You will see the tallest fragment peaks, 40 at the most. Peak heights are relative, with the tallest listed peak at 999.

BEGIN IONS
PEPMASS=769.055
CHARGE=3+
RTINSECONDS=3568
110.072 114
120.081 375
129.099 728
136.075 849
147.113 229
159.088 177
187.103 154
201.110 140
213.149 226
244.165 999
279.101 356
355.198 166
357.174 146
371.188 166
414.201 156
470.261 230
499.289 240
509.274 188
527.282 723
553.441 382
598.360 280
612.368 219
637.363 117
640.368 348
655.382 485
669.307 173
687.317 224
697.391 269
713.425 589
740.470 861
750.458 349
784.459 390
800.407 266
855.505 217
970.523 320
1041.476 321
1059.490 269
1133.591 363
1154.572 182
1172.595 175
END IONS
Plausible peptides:
* VLEN(deam)TEIGDSIYDAAGAELVPK (prob. 80%)
* other (prob. 20%)
Peaks accounted for:
244.165,y2
136.075,imm. Y
713.425,y7
784.459,y8
1133.591,y11
279.101,internal YD
1041.476,b10-H2O
970.523,y10
1059.490,b10
800.407,b7
147.113,y1
687.317,b6
855.505,y9
1154.572,b11-H2O
669.307,b6-H2O

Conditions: Digest: trypsin.